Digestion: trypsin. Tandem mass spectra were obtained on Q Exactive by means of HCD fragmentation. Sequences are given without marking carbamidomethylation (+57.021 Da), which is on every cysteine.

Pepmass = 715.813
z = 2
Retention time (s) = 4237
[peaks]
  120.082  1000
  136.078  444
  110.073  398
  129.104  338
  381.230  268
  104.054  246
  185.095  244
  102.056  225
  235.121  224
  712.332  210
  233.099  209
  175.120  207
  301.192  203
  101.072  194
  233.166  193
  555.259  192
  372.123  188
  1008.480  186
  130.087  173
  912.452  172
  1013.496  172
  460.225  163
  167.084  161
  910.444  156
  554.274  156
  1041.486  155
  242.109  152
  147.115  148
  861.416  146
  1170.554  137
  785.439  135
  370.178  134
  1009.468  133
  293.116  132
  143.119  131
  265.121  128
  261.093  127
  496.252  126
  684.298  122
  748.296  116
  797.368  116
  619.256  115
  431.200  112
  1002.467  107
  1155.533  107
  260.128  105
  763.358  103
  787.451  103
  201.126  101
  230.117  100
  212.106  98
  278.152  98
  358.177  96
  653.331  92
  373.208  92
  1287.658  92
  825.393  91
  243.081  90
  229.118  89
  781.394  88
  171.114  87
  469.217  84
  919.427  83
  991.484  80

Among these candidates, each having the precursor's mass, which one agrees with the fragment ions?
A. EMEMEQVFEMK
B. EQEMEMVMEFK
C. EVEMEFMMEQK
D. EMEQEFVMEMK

(A)

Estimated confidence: 0.99
Explained peaks: 101.072: imm(Q), 102.056: a1, 104.054: imm(M), 120.082: imm(F), 129.104: y1-H2O, 130.087: y1-NH3, 147.115: y1, 233.099: a2, 243.081: b2-H2O, 261.093: b2, 278.152: y2, 372.123: b3-H2O, 554.274: y4, 653.331: y5, 781.394: y6, 910.444: y7, 1041.486: y8